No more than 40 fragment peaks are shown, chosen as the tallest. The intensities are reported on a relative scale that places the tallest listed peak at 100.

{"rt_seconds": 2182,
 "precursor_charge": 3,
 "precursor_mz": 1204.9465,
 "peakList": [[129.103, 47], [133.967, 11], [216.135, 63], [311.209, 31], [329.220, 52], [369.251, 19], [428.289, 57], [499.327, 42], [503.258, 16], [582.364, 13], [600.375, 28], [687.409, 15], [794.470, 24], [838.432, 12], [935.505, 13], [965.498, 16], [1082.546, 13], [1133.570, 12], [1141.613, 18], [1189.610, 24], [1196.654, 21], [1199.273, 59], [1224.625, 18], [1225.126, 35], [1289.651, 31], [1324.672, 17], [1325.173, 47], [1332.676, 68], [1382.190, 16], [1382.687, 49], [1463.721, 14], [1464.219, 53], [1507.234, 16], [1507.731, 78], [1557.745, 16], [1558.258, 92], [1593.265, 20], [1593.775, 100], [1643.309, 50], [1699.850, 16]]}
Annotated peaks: {"503.258": "y5", "935.505": "y9", "1332.676": "y12 +PHY", "838.432": "y16 2+", "1224.625": "y23 2+", "1324.672": "y25 2+ +AE", "1382.190": "y26 2+ +D", "1463.721": "y27 2+ +Y", "1507.234": "y28 2+ +S", "1557.745": "y29 2+ +T", "1593.265": "y30 2+ +A", "216.135": "b2 +SK", "329.220": "b3 +I", "428.289": "b4 +V", "499.327": "b5 +A", "600.375": "b6 +T", "687.409": "b7 +S", "965.498": "b9 +YD", "1189.610": "b23 2+", "311.209": "b3-H2O", "582.364": "b6-H2O", "1199.273": "precursor-NH3 3+", "1225.126": "y23 2+ isotope", "1325.173": "y25 2+ isotope", "1382.687": "y26 2+ isotope"}
Possible identities:
#1 SKIVATSYDAEATLNELMGTGKPHYTAFISGPSR (confidence 90%)
Modified residues: none | Elemental formula: C159H250N42O52S | Theoretical neutral mass: 3611.7930 Da | Precursor mass error: +6.8 ppm | Cleavages seen: 14 of 33 | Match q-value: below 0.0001 | Protein match: LUD domain-containing protein (DVU_3032, Q726S4) | Taxon: Nitratidesulfovibrio vulgaris | Order not fixed by the main ion series: S1-K2, A10-E11, A12-M18, G19-K22, H24-Y25, T26-I29, S30-R34

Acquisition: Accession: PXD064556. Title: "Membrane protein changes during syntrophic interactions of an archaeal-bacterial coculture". Organisms in this study: Nitratidesulfovibrio vulgaris str. Hildenborough and Methanococcus maripaludis S2. The sample: material: whole cells; medium: CCMA medium, anaerobic, 37 °C; time: stationary phase. The proteins had been digested by trypsin. Instrument: Orbitrap Exploris 480; fragmentation: HCD.